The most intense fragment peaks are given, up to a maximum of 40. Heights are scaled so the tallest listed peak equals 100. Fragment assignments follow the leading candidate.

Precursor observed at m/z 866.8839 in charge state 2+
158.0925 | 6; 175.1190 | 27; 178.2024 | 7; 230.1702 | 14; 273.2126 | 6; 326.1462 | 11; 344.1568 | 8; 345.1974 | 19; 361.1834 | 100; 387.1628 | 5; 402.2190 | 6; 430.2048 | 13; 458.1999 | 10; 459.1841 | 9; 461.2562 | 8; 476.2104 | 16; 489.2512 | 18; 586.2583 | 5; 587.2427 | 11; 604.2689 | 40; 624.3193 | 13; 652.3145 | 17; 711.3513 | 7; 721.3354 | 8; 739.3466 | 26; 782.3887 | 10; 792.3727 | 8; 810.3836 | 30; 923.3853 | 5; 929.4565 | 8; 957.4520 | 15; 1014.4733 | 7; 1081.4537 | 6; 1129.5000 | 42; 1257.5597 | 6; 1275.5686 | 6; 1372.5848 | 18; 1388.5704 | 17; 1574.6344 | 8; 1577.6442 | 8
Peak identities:
mz,ion
175.1190,y1
361.1834,y3
476.2104,y4
604.2689,y5
923.3853,y8
1081.4537,y10
1388.5704,y13
345.1974,b1
402.2190,b2
489.2512,b3
652.3145,b4
739.3466,b5
810.3836,b6
957.4520,b7
1014.4733,b8
1129.5000,b9
1257.5597,b10
1372.5848,b11
158.0925,y1-NH3
344.1568,y3-NH3
458.1999,y4-H2O
459.1841,y4-NH3
586.2583,y5-H2O
587.2427,y5-NH3
721.3354,b5-H2O
792.3727,b6-H2O
461.2562,a3
624.3193,a4
711.3513,a5
782.3887,a6
929.4565,a7
230.1702,tag ion
Putative IDs:
* [TMT6plex]-DGSYSAFGDQN[Deamidated]GER, near certain, 99%
PTMs: a TMT 6/10/11-plex tag on the N-terminus and deamidation on N11 | Intensity explained: 89% | Bond coverage: 12 of 13 | Measured neutral mass: 1731.753 Da | Residues whose order the peaks leave open: G12-E13

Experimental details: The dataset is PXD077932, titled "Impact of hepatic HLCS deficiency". Sample species: Mus musculus. Conditions of this sample: run type: fraction series; material: liver; genotype: Hlcs floxed; time: 24 h fasted; tmt mix: eGFP-injected control and iCre-injected Hlcs liver knockout; fraction: 5. Peptides were generated by digestion with trypsin. MS instrument: Orbitrap Fusion Lumos | fragmentation: HCD.